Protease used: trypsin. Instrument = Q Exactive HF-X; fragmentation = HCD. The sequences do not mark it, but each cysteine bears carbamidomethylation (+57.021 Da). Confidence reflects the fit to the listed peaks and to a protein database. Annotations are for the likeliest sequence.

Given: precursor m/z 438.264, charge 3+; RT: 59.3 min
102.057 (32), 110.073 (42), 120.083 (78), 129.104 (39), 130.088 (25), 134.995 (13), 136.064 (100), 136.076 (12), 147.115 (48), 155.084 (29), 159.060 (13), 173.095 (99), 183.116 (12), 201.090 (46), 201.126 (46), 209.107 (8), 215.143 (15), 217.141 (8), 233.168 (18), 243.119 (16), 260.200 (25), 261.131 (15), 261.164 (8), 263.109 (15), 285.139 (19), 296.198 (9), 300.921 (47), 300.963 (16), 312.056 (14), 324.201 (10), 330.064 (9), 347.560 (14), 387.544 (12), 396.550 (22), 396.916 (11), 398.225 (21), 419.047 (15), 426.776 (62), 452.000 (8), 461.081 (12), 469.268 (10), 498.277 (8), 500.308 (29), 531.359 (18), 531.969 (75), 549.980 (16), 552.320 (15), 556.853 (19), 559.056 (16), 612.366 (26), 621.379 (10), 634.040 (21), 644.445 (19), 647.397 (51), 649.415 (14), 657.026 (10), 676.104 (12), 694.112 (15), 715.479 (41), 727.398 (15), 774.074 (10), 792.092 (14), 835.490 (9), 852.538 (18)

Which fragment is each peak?
147.12 y1, 260.20 y2, 531.36 y5, 644.45 y6, 715.48 y7, 852.54 y8, 426.78 y8 2+, 500.31 y9 2+, 556.85 y10 2+, 621.38 y11 2+, 201.09 b2, 129.10 y1-H2O, 130.09 y1-NH3, 612.37 y11-H2O 2+, 173.10 a2, 398.23 int. IFH, 102.06 imm. E, 110.07 imm. H, 120.08 imm. F

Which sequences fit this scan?
AEIFHALASILK
Confidence in the match: very high
Competing matches: nothing close